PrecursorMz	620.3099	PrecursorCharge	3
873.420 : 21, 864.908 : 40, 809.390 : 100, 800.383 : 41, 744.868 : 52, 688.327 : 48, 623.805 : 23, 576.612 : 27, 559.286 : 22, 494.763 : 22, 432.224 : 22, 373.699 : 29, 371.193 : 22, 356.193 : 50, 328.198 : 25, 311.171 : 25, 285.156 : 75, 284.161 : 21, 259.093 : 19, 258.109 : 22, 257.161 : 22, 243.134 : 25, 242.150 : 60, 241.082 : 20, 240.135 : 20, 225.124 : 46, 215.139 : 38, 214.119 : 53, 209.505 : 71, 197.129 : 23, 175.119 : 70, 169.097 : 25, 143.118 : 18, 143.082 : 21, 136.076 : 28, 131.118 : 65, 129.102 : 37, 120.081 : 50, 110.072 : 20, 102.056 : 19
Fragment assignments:
175.119: y1 +R
373.699: y6²⁺
494.763: y8²⁺ +LE
559.286: y9²⁺ +E
623.805: y10²⁺ +E
688.327: y11²⁺ +E
744.868: y12²⁺ +L
809.390: y13²⁺ +E
873.420: y14²⁺ +Q
242.150: b2 +IQ
371.193: b3 +E
800.383: y13-H2O²⁺
864.908: y14-NH3²⁺
225.124: b2-NH3
215.139: EL-CO internal
241.082: EE-H2O internal
243.134: EL internal
258.109: QE internal
259.093: EE internal
102.056: imm. E
Matches:
- IQELEEELESERQAR	60%
- IQELEEELETERQGR	35%
The fragments do not clearly separate these candidates.

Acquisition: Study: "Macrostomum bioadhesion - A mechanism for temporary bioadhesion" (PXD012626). The specimen is from Macrostomum lignano. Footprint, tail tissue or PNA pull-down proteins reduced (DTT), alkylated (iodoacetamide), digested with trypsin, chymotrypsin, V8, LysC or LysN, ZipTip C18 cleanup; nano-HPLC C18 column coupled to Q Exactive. Experimental condition: strain: DV1. Enzyme used for proteolysis: trypsin. Instrument: Q Exactive; fragmentation: HCD.